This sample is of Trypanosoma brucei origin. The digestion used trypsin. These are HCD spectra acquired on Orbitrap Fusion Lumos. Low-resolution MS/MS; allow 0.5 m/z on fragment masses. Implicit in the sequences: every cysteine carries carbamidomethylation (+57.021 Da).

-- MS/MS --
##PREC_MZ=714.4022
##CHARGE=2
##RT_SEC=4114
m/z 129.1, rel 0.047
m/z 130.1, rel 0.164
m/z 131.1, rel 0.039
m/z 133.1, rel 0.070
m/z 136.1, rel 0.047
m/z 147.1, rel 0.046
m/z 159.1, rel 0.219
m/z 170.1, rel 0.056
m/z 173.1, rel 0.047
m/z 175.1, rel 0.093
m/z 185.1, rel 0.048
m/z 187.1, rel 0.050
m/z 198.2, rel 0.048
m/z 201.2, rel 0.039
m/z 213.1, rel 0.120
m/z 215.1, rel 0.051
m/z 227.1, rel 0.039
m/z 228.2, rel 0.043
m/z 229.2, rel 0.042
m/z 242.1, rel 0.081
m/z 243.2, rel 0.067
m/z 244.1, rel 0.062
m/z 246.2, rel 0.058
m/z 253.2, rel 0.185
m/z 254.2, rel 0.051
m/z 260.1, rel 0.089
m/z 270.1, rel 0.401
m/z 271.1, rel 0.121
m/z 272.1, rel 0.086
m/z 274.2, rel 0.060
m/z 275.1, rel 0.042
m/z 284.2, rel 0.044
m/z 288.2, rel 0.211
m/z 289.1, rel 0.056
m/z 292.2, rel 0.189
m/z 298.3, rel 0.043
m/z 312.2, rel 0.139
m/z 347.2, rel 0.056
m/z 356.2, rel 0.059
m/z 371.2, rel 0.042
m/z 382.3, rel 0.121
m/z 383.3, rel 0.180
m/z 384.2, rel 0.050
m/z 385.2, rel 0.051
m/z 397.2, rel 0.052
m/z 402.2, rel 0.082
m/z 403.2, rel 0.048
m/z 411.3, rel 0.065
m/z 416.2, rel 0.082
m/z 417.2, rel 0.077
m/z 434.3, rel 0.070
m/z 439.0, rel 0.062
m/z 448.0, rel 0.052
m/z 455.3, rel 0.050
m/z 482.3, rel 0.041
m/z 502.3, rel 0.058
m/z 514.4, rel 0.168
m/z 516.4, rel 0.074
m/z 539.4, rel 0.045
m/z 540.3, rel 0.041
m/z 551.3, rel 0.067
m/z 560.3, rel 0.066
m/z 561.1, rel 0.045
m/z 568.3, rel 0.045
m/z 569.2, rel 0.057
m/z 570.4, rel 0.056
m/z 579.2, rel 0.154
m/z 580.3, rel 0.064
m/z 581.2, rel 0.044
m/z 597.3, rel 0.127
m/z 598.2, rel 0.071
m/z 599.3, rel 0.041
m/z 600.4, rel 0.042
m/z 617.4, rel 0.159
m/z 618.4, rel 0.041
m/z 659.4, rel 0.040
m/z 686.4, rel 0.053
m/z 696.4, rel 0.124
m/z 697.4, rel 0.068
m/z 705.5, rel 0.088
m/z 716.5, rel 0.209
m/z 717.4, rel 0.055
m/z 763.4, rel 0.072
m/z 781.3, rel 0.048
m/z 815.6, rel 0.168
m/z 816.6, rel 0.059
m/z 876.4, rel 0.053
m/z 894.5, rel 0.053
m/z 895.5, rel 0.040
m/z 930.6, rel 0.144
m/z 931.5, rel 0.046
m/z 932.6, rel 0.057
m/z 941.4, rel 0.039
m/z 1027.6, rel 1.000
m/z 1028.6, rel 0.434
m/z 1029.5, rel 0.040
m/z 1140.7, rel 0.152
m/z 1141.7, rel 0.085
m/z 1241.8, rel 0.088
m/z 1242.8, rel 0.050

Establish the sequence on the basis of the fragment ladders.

The precursor's neutral mass is 1426.790 Da, given m/z 714.4022 and charge 2+.

y fragments, read from the C-terminus, starting with one water and one proton (19.018):
y1 175.1: +156.1 = R
y ion 516.4: +341.3 = an unread stretch
y ion 617.4: +101.0 = T
y ion 716.5: +99.1 = V
y ion 815.6: +99.1 = V
y ion 930.6: +115.0 = D
y ion 1027.6: +97.0 = P
y ion 1140.7: +113.1 = L/I
y ion 1241.8: +101.1 = T
Whole peptide (MH+) minus the last y ion: 186.0 = W

These singly charged ions give only part of the sequence: WTLPDVVT{341.3}R. Read L as L or I.

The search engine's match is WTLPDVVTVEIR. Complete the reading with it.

The gap of 341.3 is VEI, calculated 341.195.
Calculated mass 1426.782 Da; observed 1426.790 Da.

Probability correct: 99%
What each peak is: 175.1 -> y1; 260.1 -> a2; 270.1 -> b2-H2O or y2-H2O; 288.2 -> b2 or y2; 383.3 -> b3-H2O; 384.2 -> b3-H2O M+1; 514.4 -> y9++; 516.4 -> y4; 600.4 -> y5-NH3; 617.4 -> y5; 618.4 -> y5 M+1; 705.5 -> parent-H2O++; 716.5 -> y6; 717.4 -> y6 M+1; 815.6 -> y7; 816.6 -> y7 M+1; 894.5 -> b8-H2O; 930.6 -> y8; 931.5 -> y8 M+1; 1027.6 -> y9; 1028.6 -> y9 M+1; 1140.7 -> y10; 1141.7 -> y10 M+1; 1241.8 -> y11; 1242.8 -> y11 M+1